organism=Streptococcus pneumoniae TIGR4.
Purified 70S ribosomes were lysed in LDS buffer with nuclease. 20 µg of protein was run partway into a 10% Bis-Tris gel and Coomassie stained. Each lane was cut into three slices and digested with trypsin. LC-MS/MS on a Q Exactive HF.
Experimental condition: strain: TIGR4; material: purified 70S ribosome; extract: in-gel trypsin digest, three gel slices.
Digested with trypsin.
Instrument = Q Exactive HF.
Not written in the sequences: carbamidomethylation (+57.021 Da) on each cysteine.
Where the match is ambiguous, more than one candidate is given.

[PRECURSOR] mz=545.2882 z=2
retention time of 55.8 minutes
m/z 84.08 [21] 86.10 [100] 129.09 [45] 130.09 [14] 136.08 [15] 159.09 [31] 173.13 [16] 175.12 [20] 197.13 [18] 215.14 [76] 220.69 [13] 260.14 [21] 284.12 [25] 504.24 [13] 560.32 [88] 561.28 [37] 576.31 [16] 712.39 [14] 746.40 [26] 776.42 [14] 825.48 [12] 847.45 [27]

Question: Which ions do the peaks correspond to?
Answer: 86.10 [immonium L/I], 159.09 [immonium W], 175.12 [y1], 215.14 [a2], 560.32 [y5], 746.40 [y6], 847.45 [y7]

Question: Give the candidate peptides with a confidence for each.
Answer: EITWGSQIR
Match probability: 0.99